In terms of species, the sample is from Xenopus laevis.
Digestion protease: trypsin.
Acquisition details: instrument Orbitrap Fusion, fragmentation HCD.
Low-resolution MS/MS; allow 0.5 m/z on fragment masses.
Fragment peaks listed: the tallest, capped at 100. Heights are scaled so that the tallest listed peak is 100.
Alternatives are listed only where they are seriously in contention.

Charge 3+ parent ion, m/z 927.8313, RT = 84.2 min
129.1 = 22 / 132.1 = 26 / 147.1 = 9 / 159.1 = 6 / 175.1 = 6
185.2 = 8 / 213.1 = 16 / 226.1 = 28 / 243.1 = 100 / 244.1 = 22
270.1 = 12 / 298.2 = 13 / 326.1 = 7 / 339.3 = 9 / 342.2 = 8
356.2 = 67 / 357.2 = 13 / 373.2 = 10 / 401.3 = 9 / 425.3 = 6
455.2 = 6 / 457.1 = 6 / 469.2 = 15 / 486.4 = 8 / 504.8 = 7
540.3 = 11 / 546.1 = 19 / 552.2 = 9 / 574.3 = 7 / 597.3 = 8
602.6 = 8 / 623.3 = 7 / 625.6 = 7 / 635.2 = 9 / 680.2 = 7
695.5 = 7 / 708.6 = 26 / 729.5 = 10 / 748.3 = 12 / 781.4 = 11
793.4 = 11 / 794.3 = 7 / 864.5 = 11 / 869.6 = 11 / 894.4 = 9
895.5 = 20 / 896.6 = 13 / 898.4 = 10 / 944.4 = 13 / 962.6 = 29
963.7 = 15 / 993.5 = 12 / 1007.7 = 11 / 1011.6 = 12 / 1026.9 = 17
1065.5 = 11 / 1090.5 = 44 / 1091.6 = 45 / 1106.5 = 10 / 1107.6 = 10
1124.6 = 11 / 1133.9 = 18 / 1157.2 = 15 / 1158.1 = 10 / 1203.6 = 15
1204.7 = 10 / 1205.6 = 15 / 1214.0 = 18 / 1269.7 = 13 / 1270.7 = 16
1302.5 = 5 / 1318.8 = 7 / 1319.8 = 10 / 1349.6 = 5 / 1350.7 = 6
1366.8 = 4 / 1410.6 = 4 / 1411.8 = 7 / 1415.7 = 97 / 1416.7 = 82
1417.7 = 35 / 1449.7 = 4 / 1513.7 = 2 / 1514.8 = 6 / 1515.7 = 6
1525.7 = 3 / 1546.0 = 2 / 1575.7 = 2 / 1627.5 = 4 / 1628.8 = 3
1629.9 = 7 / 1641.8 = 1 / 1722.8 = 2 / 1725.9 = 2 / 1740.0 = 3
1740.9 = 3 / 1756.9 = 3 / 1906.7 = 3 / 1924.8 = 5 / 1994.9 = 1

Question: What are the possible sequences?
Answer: NQIIANNGSIQNVPDIPAELKELYK (firm)

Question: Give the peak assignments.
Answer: 129.1 [y1-H2O], 147.1 [y1], 226.1 [b2-NH3], 243.1 [b2], 356.2 [b3], 357.2 [b3 isotope], 469.2 [b4], 540.3 [b5], 552.2 [y4], 680.2 [y5], 708.6 [y12++], 748.3 [y20+++], 793.4 [y6], 794.3 [y6 isotope], 894.4 [b9-H2O], 993.5 [y8], 1007.7 [y18++], 1090.5 [y9], 1106.5 [b21-H2O++], 1157.2 [y21++], 1203.6 [y10], 1204.7 [y10 isotope], 1214.0 [y22++], 1270.7 [y23++], 1349.6 [b13-NH3], 1350.7 [b13-NH3 isotope], 1366.8 [b13], 1415.7 [y12], 1416.7 [y12 isotope], 1514.8 [y13], 1515.7 [y13 isotope], 1628.8 [y14], 1756.9 [y15]

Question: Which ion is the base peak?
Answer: The peak at m/z 243.1 belongs to b2, i.e. the first 2 residues (NQ), charge 1+.

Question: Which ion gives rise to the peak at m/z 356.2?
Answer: You are looking at b3 at m/z 356.2, which corresponds to the first 3 residues (NQI), charge 1+.